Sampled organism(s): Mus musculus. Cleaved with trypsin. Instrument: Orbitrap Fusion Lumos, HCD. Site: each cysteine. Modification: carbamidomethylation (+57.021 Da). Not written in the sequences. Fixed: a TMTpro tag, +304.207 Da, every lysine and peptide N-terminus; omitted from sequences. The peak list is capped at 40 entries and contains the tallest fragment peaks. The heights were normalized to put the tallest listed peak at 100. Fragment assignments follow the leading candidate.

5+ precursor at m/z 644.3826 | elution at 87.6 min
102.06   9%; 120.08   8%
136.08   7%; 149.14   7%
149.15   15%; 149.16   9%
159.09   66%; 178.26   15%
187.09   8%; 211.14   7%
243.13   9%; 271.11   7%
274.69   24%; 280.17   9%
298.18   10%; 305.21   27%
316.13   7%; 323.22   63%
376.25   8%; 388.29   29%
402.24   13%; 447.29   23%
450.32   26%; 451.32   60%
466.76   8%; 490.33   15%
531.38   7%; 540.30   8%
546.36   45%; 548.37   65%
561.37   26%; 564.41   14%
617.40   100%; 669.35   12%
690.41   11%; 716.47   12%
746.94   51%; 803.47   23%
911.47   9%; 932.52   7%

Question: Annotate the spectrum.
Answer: [(451.32, "y1 +K"), (548.37, "y2 +P"), (274.69, "y2^2"), (323.22, "y3^2 +P"), (716.47, "y4 +A"), (376.25, "b1 +A"), (447.29, "b2 +A"), (546.36, "b3 +V"), (617.40, "b4 +A"), (803.47, "b5 +W"), (932.52, "b6 +E"), (746.94, "b9^2 +AGK"), (211.14, "PL internal"), (243.13, "IE internal"), (280.17, "PLS-H2O internal"), (298.18, "PLS internal"), (316.13, "WE internal"), (490.33, "GK internal"), (540.30, "PLSIE internal"), (561.37, "AGK internal"), (669.35, "PLSIEE internal"), (690.41, "EAGK internal"), (102.06, "imm(E)"), (159.09, "imm(W)"), (305.21, "cleaved tag")]

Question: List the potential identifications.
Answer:
  AAVAWEAGKPLSIEEIEVAPPK (confidence 0.99)

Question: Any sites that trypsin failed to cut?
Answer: Zero missed sites.